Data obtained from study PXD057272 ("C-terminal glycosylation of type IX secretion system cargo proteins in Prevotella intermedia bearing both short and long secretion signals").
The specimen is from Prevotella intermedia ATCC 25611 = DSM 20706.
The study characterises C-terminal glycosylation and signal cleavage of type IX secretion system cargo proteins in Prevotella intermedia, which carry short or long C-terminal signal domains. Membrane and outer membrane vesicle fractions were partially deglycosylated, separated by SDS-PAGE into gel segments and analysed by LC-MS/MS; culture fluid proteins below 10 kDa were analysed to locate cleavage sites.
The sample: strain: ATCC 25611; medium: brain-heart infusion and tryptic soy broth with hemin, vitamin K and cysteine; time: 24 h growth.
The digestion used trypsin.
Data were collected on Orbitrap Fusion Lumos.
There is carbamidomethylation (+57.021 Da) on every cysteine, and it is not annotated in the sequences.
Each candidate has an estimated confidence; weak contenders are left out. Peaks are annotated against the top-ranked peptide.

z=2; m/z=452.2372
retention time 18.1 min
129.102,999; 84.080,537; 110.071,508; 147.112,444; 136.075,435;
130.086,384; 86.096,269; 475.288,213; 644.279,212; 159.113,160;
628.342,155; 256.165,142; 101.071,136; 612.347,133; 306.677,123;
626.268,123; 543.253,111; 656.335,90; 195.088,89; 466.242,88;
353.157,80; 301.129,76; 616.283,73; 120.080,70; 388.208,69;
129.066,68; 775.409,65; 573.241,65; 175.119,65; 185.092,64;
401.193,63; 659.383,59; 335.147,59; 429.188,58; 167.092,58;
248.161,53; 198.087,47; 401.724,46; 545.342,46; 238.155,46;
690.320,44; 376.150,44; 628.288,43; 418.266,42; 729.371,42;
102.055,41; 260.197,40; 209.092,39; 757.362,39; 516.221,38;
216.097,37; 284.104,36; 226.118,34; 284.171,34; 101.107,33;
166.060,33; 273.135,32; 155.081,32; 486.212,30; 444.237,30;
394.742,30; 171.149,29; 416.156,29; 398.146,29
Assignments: y1+ +K at 147.112 | y2+ +I at 260.197 | y4+ +SA at 418.266 | y5+ +G at 475.288 | y6+ +H[+15.9949] at 628.342 | y7+ +F at 775.409 | y7++ at 388.208 | b2+ +GA at 129.066 | b4+ +FH[+15.9949] at 429.188 | b5+ +G at 486.212 | b6+ +S at 573.241 | b7+ +A at 644.279 | b8+ +I at 757.362 | y1-H2O+ at 129.102 | y1-NH3+ at 130.086 | b7-H2O+ at 626.268 | a2+ at 101.071 | a4+ at 401.193 | a7+ at 616.283 | a8+ at 729.371 | internal GSA-H2O at 198.087 | internal GSA at 216.097 | internal FH[+15.9949]-CO at 273.135 | internal FH[+15.9949] at 301.129 | immonium K-NH3 at 84.080 | immonium L/I at 86.096 | immonium K at 101.107 | immonium H at 110.071 | immonium F at 120.080
First choice: GAFH[+15.9949]GSAIK
ID confidence: 40%